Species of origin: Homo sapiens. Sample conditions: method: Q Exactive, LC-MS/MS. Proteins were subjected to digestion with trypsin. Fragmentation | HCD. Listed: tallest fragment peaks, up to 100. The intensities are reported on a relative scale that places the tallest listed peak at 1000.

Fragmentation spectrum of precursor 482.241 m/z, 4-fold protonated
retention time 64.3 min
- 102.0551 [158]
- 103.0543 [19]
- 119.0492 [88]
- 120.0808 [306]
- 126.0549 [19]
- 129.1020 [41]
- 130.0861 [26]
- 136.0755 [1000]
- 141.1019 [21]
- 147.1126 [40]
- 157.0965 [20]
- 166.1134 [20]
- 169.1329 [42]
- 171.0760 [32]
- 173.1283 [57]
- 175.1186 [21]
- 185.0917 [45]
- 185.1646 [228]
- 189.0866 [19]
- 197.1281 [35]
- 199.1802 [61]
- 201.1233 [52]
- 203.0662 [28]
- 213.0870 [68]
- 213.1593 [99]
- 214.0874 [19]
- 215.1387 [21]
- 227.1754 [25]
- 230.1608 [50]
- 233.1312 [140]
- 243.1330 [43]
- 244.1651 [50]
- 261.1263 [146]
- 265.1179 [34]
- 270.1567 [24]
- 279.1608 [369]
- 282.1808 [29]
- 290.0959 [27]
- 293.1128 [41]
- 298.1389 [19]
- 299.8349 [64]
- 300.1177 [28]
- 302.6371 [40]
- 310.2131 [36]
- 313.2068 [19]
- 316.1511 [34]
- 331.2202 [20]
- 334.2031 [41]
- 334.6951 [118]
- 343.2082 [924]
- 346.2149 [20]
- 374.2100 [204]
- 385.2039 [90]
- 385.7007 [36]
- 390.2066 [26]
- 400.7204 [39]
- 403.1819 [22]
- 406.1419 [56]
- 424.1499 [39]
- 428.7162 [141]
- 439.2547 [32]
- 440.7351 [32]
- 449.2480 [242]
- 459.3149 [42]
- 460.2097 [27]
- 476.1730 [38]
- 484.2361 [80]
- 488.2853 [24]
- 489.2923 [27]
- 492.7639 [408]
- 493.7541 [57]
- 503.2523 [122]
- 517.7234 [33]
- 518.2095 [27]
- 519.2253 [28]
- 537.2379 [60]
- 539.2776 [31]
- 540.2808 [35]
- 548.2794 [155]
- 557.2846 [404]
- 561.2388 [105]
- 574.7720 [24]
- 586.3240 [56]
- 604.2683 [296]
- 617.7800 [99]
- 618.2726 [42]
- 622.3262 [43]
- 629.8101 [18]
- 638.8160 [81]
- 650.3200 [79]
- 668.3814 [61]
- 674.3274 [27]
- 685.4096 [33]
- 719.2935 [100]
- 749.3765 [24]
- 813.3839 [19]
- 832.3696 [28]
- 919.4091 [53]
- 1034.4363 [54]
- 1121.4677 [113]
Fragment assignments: y1 +K 147.1126 | y3 +RR 459.3149 | y3^2+ 230.1608 | y5 +PE 685.4096 | y5^2+ 343.2082 | y6^2+ +D 400.7204 | y7^2+ +P 449.2480 | y7^3+ 299.8349 | y8^2+ +S 492.7639 | y9^2+ +E 557.2846 | y10^2+ +Y 638.8160 | b2 +M(+15.99)L 261.1263 | b3 +I 374.2100 | b4 +E 503.2523 | b5 +F 650.3200 | b6 +Y 813.3839 | y1-H2O 129.1020 | y1-NH3 130.0861 | y5-NH3 668.3814 | y5-H2O^2+ 334.2031 | y5-NH3^2+ 334.6951 | y7-NH3^2+ 440.7351 | y9-H2O^2+ 548.2794 | y10-H2O^2+ 629.8101 | b2-CH4SO 197.1281 | b3-CH4SO 310.2131 | b4-CH4SO 439.2547 | b5-CH4SO 586.3240 | a2 233.1312 | a3 346.2149 | a5 622.3262 | int(SP-CO) 157.0965 | int(SP) 185.0917 | int(LI-CO) 199.1802 | int(PD) 213.0870 | int(IE-CO) 215.1387 | int(LI) 227.1754 | int(IE) 243.1330 | int(YE-CO) 265.1179 | int(YE) 293.1128 | int(SPD) 300.1177 | int(RR) 313.2068 | Imm-E 102.0551 | Imm-F 120.0808 | Imm-Y 136.0755
Shortlist:
- M(+15.99)LIEFYESPDPERRK (confident, 99%)
Modifications: oxidation on M1 | Molecular formula: C85H132N22O27S | Calculated monoisotopic mass: 1924.9353 Da | Share of listed intensity explained: 64% | Protein match: 1-acyl-sn-glycerol-3-phosphate acyltransferase epsilon (AGPAT5, Q9NUQ2) | Residues: 291-305 | Measured neutral mass: 1924.935 Da | Residues the ladder does not order: M1-L2, P11-E12